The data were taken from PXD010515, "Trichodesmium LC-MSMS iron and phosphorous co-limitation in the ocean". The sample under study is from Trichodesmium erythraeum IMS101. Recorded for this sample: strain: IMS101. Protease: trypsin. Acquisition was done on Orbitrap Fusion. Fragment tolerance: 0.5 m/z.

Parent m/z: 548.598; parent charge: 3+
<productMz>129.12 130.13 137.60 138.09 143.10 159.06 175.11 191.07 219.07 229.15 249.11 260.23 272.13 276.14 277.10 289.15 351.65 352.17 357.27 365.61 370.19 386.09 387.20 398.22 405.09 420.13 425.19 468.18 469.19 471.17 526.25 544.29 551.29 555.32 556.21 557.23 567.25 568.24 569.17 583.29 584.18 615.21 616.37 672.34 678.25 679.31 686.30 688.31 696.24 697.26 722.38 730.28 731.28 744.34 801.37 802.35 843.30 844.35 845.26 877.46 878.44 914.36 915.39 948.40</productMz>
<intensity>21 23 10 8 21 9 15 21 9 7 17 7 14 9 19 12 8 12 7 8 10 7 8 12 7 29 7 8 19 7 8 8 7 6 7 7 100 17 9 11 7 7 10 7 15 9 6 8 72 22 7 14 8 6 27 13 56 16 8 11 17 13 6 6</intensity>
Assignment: FGKPGGWAFEFMNR [secure, 99%]
Molecular formula: C78H106N20O18S
Matched intensity: 55%
Cleavages seen: 8 of 13
Protein match: Squalene-hopene cyclase (Tery_0727, Q118B5)
Position in protein: 355-368
Species: Trichodesmium erythraeum
Stretches of unproven order: F1-G6
Annotation:
  567.25 y4
  696.24 y5
  843.30 y6
  420.13 y3
  801.37 b8
  697.26 y5 iso1
  469.19 b5-H2O
  568.24 y4 iso1
  844.35 y6 iso1
  678.25 b12++ or y5-H2O
  175.11 y1
  272.13 y2-NH3
  730.28 b7
  914.36 y7
  802.35 b8 iso1
  289.15 y2
  159.06 imm. W
  365.61 b7++
  526.25 b6-H2O
  731.28 b7 iso1
  544.29 b6
  915.39 y7 iso1
  948.40 b9